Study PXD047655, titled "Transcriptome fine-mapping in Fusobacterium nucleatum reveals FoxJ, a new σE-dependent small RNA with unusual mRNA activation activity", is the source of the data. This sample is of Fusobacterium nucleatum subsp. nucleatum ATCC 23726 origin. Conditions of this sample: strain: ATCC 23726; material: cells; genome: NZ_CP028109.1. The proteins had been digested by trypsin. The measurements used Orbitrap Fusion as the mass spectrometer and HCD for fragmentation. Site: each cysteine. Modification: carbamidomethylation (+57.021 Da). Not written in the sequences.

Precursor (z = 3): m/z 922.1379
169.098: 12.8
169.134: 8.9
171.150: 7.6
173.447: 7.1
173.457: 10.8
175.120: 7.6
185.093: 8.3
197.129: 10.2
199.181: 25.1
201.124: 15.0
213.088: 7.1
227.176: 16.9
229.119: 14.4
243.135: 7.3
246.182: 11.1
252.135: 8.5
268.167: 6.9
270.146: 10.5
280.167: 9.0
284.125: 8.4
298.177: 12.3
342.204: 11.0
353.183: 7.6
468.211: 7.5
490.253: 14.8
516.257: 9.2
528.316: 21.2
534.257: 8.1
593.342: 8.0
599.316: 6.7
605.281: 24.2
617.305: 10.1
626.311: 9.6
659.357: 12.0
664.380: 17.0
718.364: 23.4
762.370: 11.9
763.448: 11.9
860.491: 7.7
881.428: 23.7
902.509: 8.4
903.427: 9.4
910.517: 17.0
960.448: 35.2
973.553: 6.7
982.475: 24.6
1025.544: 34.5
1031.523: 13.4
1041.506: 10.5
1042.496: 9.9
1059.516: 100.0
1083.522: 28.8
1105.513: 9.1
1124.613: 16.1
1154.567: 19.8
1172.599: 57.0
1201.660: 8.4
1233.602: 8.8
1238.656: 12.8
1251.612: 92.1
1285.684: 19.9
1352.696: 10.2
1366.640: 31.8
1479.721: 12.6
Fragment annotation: y2 +VK = 246.182 | y4 +DE = 490.253 | y5 +D = 605.281 | y6 +I = 718.364 | y7 +Y = 881.428 | y8 +T = 982.475 | y9 +T = 1083.522 | y10 +A = 1154.567 | y11 +P = 1251.612 | y11²⁺ = 626.311 | y12 +D = 1366.640 | y13 +I = 1479.721 | b5 = 528.316 | b6 +M = 659.357 | b8 +ED = 903.427 | b9 +G = 960.448 | b10 +V = 1059.516 | b11 +I = 1172.599 | b12 +L = 1285.684 | y11-H2O = 1233.602 | y11-H2O²⁺ = 617.305 | b10-H2O = 1041.506 | b10-NH3 = 1042.496 | a10 = 1031.523 | internal PA = 169.098 | internal DP-CO = 185.093 | internal IL-CO = 199.181 | internal ID-CO = 201.124 | internal DP = 213.088 | internal IL = 227.176 | internal ID = 229.119 | internal PAT-H2O = 252.135 | internal PAT = 270.146 | internal DPA = 284.125 | internal LID = 342.204 | internal PATTY = 534.257
Candidate peptides:
  KNTALMEDGVILIDPATTYIDDEVK: 99%
Mass error: +1.1 ppm; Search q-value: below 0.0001; Protein match: Bifunctional protein GlmU (glmU, Q8RHM3); Position in protein: 239-263; Residues whose order the peaks leave open: K1-L5, E7-D8, D22-E23, V24-K25